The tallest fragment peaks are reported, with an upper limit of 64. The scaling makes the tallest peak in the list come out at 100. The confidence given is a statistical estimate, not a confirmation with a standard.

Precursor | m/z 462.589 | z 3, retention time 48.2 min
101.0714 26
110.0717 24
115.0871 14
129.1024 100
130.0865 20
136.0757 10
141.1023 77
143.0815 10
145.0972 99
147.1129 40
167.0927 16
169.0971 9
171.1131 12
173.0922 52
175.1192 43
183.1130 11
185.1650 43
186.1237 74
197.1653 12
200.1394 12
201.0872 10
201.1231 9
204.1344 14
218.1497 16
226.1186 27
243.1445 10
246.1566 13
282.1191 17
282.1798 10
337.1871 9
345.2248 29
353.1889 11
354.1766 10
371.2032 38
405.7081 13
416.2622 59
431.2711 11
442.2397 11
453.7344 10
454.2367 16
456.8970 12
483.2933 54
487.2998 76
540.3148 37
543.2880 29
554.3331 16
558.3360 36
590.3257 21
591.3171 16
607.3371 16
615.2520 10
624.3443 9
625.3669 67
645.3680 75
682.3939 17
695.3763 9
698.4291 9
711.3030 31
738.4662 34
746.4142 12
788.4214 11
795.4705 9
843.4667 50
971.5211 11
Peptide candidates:
1) TAGK(cam)QPTSAAAVAR	more likely than not
Precursor neutral mass: 1384.745 Da
Peak identities: 145.10 a2, 487.30 y5, 645.37 y7, 416.26 y4, 173.09 b2, 843.47 y9, 175.12 y1, 371.20 GK(cam)Q internal, 558.34 y6, 345.22 y3, 543.29 b5, 101.07 Q immonium, 607.34 y12 2+, 246.16 y2, 405.71 b8-H2O 2+, 746.41 y8, 971.52 y10, 442.24 AGK(cam)Q internal

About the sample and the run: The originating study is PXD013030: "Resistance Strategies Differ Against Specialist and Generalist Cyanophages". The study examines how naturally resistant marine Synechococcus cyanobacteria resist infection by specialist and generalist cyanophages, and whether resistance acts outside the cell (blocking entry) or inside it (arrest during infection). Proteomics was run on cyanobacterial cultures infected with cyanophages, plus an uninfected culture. The sample: organism: Synechococcus; treatment: cyanophage infection. The protein sample was treated with trypsin for digestion. MS2 spectra: HCD, acquired on Q Exactive.